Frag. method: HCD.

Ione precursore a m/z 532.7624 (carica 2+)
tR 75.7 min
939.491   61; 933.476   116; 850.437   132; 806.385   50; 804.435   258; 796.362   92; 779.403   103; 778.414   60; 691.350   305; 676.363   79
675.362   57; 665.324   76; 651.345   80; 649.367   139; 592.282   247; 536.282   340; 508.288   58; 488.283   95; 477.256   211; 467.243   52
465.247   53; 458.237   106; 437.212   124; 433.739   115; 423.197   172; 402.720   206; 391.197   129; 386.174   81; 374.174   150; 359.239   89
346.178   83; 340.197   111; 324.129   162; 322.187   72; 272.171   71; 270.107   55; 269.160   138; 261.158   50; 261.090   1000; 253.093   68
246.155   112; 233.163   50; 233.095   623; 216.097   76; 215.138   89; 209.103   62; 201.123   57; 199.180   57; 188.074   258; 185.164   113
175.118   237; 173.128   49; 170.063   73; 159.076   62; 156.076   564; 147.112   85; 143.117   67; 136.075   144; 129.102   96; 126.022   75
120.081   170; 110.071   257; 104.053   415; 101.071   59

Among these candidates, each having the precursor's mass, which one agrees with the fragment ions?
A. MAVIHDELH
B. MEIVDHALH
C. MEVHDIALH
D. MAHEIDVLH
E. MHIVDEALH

The answer is B.

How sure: high, 99%
Peak annotations:
  104.053 immonium M
  110.071 immonium H
  156.076 y1
  209.103 internal HA
  233.095 a2
  253.093 internal DH
  261.090 b2
  269.160 y2
  322.187 y3-H2O
  324.129 internal DHA
  340.197 y3
  346.178 y6++
  374.174 b3
  402.720 y7++
  423.197 internal VDHA
  437.212 internal DHAL
  458.237 y8-H2O++
  465.247 internal IVDH
  467.243 y8++
  477.256 y4
  592.282 y5
  691.350 y6
  796.362 b7
  804.435 y7
  933.476 y8